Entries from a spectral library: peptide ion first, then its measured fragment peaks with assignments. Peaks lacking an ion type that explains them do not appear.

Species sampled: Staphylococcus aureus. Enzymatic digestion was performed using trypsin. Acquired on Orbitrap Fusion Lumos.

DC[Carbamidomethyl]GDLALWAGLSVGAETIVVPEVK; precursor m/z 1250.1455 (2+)
129.102	3	y1-H2O
159.092	3	immonium W
227.102	12	internal PE
246.180	18	y2
276.064	8	b2
326.171	13	internal VPE
333.086	18	b3
446.172	6	internal C[Carbamidomethyl]GDL
448.113	20	b4
472.276	100	y4
561.200	12	b5
571.337	24	y5
632.235	33	b6
670.402	12	y6
717.317	7	a7
745.319	18	b7
783.490	5	y7
931.401	9	b8
1002.436	11	b9
1084.616	7	y10
1141.643	17	y11
1327.735	13	y13
1497.849	31	y15
1568.888	27	y16
1754.960	26	y17
Estimated confidence: 99%

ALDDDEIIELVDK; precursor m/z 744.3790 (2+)
147.113	6	y1
157.134	89	a2
185.129	26	b2
262.141	23	y2
300.156	8	b3
344.146	4	internal LDD
346.089	8	internal DDD
356.219	14	internal EII
358.162	7	internal DEI
360.105	6	internal DDE
361.209	18	y3
457.229	5	internal ELVD
471.248	4	internal DEII
473.188	7	internal DDEI
474.294	28	y4
475.132	19	internal DDDE
485.264	5	internal EIIE
512.201	4	b5-H2O
585.324	6	y5-H2O
603.337	30	y5
659.259	7	b6
716.421	52	y6
829.505	28	y7
940.533	4	y8-H2O
958.551	15	y8
1073.573	26	y9
1188.603	23	y10
1285.631	7	y11-H2O
1286.600	6	y11-NH3
1303.627	100	y11
Estimated confidence: 99%

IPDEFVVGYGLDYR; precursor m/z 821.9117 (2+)
120.080	1	immonium F
175.118	4	y1
183.148	4	a2
185.091	3	internal PD-CO
211.144	2	b2
213.086	16	internal PD
245.077	3	internal DE
277.119	3	internal EF
321.154	3	y2-NH3
324.118	1	internal PDE-H2O
326.171	5	b3
338.182	54	y2
342.129	32	internal PDE
376.185	2	internal EFV
392.145	5	internal DEF
427.220	3	a4
453.213	2	y3
455.214	7	b4
489.198	34	internal PDEF
491.215	3	internal DEFV
574.285	6	a5
588.266	22	internal PDEFV
602.281	5	b5
623.315	12	y5
673.358	6	a6
687.333	5	internal PDEFVV
701.349	3	b6
786.379	12	y6
826.374	4	y7-NH3
843.399	83	y7
925.442	2	y8-NH3
942.467	100	y8
1041.534	56	y9
1188.605	43	y10
1299.636	3	y11-H2O
1317.646	24	y11
1432.673	47	y12
1529.729	18	y13
Estimated confidence: 99%

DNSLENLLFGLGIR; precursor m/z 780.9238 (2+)
173.128	3	internal SL-CO
175.118	8	y1
201.123	3	internal SL
202.082	2	a2
212.066	2	b2-H2O
213.050	2	b2-NH3
230.077	17	b2
288.202	2	y2
289.114	3	a3
299.098	26	b3-H2O
300.083	2	b3-NH3
317.109	16	b3
328.198	2	y3-NH3
341.218	2	internal NLL
345.224	14	y3
357.178	4	internal LEN
412.182	6	b4-H2O
413.169	2	b4-NH3
430.191	2	b4
458.309	4	y4
470.259	2	internal LENL
515.330	32	y5
541.224	2	b5-H2O
542.211	2	b5-NH3
559.239	3	b5
645.369	2	y6-NH3
656.254	3	b6-NH3
662.398	59	y6
768.353	2	b7-H2O
769.337	4	b7-NH3
775.482	75	y7
786.365	5	b7
888.565	32	y8
985.587	4	y9-NH3
1002.609	80	y9
1113.640	5	y10-H2O
1114.630	12	y10-NH3
1131.651	100	y10
1244.732	29	y11
1331.765	20	y12
Estimated confidence: 99%